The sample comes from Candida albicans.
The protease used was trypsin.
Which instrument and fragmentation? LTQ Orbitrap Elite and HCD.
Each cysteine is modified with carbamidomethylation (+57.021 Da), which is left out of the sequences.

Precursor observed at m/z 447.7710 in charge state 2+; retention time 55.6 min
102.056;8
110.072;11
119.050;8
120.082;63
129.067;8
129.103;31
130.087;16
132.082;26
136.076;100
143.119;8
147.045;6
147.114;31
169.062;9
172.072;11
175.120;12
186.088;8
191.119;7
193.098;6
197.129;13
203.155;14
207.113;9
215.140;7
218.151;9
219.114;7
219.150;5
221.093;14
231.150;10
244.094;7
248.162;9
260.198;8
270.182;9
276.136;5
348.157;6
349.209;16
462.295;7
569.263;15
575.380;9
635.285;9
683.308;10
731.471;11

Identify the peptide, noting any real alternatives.
YGVLITTK [99%]

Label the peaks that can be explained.
147.114 is y1, 248.162 is y2, 349.209 is y3, 462.295 is y4, 575.380 is y5, 731.471 is y7, 221.093 is b2, 129.103 is y1-H2O, 130.087 is y1-NH3, 193.098 is a2, 270.182 is int GVL, 136.076 is imm. Y

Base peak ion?
The annotation at m/z 136.076 is imm. Y, which stands for the immonium ion of tyrosine.

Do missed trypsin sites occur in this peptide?
Zero.